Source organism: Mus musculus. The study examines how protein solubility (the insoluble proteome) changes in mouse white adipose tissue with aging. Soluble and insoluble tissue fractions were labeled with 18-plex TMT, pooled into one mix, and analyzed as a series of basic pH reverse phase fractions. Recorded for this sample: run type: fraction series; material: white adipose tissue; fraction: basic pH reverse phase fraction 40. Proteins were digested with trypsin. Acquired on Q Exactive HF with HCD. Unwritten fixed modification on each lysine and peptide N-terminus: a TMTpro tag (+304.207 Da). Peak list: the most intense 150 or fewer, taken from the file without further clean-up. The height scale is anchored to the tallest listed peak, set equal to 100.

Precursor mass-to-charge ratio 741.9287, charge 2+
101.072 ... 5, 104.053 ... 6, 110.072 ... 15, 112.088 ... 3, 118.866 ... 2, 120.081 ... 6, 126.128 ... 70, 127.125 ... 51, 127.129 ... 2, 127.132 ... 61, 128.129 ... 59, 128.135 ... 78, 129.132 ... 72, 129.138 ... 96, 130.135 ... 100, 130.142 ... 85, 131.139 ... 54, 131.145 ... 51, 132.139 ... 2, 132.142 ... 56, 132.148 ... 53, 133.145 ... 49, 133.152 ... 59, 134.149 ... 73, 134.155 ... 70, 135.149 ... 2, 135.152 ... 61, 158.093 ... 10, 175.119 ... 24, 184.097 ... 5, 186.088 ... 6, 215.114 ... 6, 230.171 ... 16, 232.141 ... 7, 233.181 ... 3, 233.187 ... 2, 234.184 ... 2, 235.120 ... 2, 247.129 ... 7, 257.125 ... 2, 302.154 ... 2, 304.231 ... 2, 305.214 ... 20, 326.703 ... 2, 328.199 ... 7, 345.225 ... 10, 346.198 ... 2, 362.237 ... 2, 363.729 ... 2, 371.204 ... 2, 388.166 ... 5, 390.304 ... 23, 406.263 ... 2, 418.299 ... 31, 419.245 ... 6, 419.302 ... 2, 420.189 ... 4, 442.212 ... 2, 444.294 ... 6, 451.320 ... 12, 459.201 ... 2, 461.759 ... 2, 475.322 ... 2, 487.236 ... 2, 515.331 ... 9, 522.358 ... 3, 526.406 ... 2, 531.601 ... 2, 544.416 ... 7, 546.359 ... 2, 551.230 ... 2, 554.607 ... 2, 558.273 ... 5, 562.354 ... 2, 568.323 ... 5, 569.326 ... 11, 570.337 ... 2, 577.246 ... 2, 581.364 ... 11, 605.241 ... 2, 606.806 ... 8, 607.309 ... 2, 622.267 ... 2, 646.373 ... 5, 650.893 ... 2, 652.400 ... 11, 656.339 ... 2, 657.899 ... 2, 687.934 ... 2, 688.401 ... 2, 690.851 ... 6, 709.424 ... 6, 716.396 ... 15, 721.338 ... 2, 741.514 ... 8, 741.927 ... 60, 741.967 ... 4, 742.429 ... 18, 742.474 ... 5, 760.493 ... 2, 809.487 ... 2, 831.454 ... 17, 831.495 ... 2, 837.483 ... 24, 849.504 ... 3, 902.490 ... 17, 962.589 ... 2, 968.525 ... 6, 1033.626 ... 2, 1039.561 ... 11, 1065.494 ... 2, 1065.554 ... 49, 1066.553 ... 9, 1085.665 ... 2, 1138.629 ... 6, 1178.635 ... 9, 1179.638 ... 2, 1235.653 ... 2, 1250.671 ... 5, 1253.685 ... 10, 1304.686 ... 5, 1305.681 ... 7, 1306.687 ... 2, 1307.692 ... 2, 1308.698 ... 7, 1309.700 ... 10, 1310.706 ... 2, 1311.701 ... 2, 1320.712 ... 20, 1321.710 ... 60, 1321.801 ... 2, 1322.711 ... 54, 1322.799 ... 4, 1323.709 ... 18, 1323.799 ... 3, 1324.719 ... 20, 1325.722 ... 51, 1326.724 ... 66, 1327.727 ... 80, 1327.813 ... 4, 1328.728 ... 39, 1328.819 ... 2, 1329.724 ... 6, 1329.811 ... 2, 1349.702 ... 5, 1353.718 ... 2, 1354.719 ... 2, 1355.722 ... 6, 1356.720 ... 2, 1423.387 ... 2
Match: IYAGQMAVLGR (almost certain, 99%)
Chemical formula: C60[13C]7H112N16[15N]2O17S
Monoisotopic mass: 1481.8349 Da
Precursor mass error: +5.3 ppm
Backbone bonds with an ion: 10 of 10
From protein: NADPH-dependent 3-demethoxyubiquinone 3-hydroxylase, mitochondrial (Coq7, P97478)
Taxon: Mus musculus
Neutral mass: 1481.843 Da
Residues whose order the peaks leave open: none
Peak labels: 101.07 -> immonium Q | 104.05 -> immonium M | 112.09 -> immonium R-NH3 | 126.13 -> reporter | 127.13 -> reporter | 127.13 -> reporter | 127.13 -> reporter | 128.13 -> reporter | 128.14 -> reporter | 129.13 -> reporter | 129.14 -> reporter | 130.14 -> reporter | 130.14 -> reporter | 131.14 -> reporter | 131.15 -> reporter | 132.14 -> reporter | 132.14 -> reporter | 132.15 -> reporter | 133.15 -> reporter | 133.15 -> reporter | 134.15 -> reporter | 134.16 -> reporter | 135.15 -> reporter | 135.15 -> reporter | 158.09 -> y1-NH3 | 175.12 -> y1 | 215.11 -> y2-NH3 | 232.14 -> y2 | 257.13 -> int(AGQ) | 302.15 -> int(MAV) | 305.21 -> tag ion | 328.20 -> y3-NH3 | 345.23 -> y3 | 388.17 -> int(AGQM) | 390.30 -> a1 | 418.30 -> b1 | 419.30 -> b1 iso1 | 420.19 -> int(YAGQ) | 444.29 -> y4 | 515.33 -> y5 | 581.36 -> b2 | 646.37 -> y6 | 652.40 -> b3 | 709.42 -> b4 | 741.93 -> prec 2+ | 742.43 -> prec 2+ iso1 | 809.49 -> a5 | 831.45 -> y8 | 837.48 -> b5 | 902.49 -> y9 | 968.53 -> b6 | 1039.56 -> b7 | 1065.55 -> y10 | 1066.55 -> y10 iso1 | 1138.63 -> b8